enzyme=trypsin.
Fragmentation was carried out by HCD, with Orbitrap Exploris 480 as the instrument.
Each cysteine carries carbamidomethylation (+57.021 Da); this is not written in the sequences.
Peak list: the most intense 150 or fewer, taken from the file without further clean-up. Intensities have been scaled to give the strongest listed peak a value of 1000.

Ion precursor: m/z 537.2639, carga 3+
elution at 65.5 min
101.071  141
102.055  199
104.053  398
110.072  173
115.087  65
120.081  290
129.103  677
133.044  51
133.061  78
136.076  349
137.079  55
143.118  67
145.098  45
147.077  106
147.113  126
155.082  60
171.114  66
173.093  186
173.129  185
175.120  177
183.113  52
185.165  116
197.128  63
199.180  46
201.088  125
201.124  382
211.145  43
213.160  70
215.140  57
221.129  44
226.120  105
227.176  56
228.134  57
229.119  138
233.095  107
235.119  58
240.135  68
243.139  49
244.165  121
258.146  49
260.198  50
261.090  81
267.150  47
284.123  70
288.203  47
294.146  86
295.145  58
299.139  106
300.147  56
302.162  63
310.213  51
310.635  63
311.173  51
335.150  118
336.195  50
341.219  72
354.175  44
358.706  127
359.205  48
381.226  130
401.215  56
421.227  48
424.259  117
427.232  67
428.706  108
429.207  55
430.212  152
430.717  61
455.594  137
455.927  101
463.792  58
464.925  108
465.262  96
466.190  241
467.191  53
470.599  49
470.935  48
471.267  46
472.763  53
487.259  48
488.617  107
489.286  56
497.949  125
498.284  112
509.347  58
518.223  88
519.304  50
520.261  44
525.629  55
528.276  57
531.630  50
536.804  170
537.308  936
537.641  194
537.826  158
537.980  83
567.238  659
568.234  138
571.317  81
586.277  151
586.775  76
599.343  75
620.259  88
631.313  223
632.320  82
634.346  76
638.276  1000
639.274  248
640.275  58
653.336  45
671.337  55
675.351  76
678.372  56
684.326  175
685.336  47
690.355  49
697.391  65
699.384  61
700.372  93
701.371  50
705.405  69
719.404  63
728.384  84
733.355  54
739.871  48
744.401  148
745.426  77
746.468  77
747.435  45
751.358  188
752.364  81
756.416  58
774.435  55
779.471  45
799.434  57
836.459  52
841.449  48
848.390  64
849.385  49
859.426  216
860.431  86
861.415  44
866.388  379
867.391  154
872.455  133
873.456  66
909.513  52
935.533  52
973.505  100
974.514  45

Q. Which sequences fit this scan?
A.
1. MEKELIN(+0.98)LATMCR, high, 99%

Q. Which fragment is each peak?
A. 102.055 E immonium, 104.053 M immonium, 133.044 C(cam) immonium, 175.120 y1, 233.095 a2, 261.090 b2, 284.123 y4 2+, 310.635 y5-H2O 2+, 335.150 y2, 430.212 b7 2+, 430.717 b7 2+ 13C, 466.190 y3, 467.191 y3 13C, 518.223 b4, 567.238 y4, 620.259 y5-H2O, 631.313 b5, 632.320 b5 13C, 638.276 y5, 639.274 y5 13C, 640.275 y5 13C2, 675.351 y11 2+, 733.355 y6-H2O, 739.871 y12 2+, 744.401 b6, 751.358 y6, 752.364 y6 13C, 859.426 b7, 860.431 b7 13C, 866.388 y7, 867.391 y7 13C

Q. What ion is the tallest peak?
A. The peak at m/z 638.276 is y5: the last 5 residues (ATMCR), charge 1+.

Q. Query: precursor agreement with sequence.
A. Error +1.6 ppm vs. calculated m/z 537.2631.

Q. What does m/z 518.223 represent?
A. That's b4 at m/z 518.223, in other words the first 4 residues (MEKE), charge 1+.